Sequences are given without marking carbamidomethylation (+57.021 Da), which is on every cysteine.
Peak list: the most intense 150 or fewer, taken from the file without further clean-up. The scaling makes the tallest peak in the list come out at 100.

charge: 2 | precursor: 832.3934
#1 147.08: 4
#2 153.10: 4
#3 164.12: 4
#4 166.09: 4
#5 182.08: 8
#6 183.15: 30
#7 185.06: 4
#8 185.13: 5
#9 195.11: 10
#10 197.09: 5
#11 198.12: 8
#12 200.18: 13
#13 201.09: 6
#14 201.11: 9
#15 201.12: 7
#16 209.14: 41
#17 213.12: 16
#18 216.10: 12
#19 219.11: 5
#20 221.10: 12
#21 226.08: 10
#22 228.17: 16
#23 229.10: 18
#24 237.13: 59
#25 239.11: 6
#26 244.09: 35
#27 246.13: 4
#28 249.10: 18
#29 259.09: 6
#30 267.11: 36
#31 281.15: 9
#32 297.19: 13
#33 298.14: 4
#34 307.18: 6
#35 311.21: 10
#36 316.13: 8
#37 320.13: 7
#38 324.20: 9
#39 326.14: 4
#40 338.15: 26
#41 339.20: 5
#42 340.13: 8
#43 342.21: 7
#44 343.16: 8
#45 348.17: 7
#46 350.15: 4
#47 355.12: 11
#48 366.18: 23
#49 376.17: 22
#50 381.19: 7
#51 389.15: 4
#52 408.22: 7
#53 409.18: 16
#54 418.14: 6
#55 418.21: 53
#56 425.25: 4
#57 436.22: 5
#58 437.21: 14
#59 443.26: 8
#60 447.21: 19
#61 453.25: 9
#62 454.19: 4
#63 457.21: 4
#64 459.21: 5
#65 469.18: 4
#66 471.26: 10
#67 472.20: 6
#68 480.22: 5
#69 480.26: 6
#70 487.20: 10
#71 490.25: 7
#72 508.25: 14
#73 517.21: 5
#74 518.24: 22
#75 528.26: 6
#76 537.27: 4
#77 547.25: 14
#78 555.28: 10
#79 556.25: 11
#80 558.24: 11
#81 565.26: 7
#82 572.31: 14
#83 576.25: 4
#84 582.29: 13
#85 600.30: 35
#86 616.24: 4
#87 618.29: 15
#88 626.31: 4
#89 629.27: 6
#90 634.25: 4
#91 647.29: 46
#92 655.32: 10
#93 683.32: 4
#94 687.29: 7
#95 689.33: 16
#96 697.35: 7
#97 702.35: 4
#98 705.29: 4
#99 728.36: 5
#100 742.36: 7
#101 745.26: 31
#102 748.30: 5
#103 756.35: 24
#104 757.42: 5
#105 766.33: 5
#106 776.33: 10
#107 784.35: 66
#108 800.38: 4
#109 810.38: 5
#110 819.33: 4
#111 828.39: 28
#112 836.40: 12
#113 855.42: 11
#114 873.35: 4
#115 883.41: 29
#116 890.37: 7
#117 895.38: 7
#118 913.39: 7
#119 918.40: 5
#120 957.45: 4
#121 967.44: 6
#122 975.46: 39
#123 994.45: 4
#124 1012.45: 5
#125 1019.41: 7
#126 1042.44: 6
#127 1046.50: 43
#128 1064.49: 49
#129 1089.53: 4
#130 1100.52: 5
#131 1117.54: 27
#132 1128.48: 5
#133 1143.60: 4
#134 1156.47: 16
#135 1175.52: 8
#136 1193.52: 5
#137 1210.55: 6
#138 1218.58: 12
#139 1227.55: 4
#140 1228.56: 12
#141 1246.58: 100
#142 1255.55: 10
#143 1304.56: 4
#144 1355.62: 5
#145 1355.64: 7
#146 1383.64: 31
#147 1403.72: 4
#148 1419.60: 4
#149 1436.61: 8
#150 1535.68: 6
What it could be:
- KVNEEPMFAAEHVY, 99%
Chemical formula: C75H110N18O23S
Calculated mass: 1662.7712 Da
Precursor error: +0.6 ppm
Matched intensity: 48%
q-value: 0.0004
Specificity: one end was not made by the enzyme
What each peak is: 182.08 [y_1] | 200.18 [a_2] | 228.17 [b_2] | 281.15 [y_2] | 320.13 [internal AEH-H2O] | 324.20 [b_3-H2O] | 338.15 [internal AEH] | 342.21 [b_3] | 343.16 [internal VNE] | 348.17 [internal EHV-H2O] | 350.15 [internal MFA] | 366.18 [internal EHV] | 376.17 [internal PMF] | 409.18 [internal AAEH] | 418.21 [y_3] | 437.21 [internal AEHV] | 443.26 [a_4] | 447.21 [internal PMFA] | 453.25 [b_4-H2O] | 471.26 [b_4] | 472.20 [internal VNEE] | 518.24 [internal PMFAA] | 547.25 [y_4] | 572.31 [a_5] | 582.29 [b_5-H2O] | 600.30 [b_5] | 618.29 [y_5] | 647.29 [internal PMFAAE] | 683.32 [b_12-H2O^2] | 689.33 [y_6] | 697.35 [b_6] | 810.38 [b_7-H2O] | 828.39 [b_7] | 836.40 [y_7] | 957.45 [b_8-H2O] | 967.44 [y_8] | 975.46 [b_8] | 1046.50 [b_9] | 1064.49 [y_9] | 1100.52 [b_10-NH3] | 1117.54 [b_10] | 1175.52 [y_10-H2O] | 1193.52 [y_10] | 1218.58 [a_11] | 1228.56 [b_11-H2O] | 1246.58 [b_11] | 1304.56 [y_11-H2O] | 1355.64 [a_12] | 1383.64 [b_12] | 1419.60 [y_12-NH3] | 1436.61 [y_12] | 1535.68 [y_13]

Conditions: Biological source: Caenorhabditis elegans. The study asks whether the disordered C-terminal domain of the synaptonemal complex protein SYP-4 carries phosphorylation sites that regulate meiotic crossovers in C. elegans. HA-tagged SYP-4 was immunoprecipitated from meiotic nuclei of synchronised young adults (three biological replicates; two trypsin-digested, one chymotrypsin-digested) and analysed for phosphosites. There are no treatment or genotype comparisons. Experimental condition: strain: syp-4::ha(ie29); gfp::cosa-1(meIs8); genotype: HA-tagged SYP-4, GFP-tagged COSA-1; material: meiotic nuclei from germline; time: young adult (48 hours after L1); medium: peptone-enriched nematode growth medium with E. coli OP50; treatment: bait: anti-HA antibody (SYP-4::HA); extract: anti-HA immunoprecipitation, in-gel digestion. The proteins underwent chymotrypsin digestion.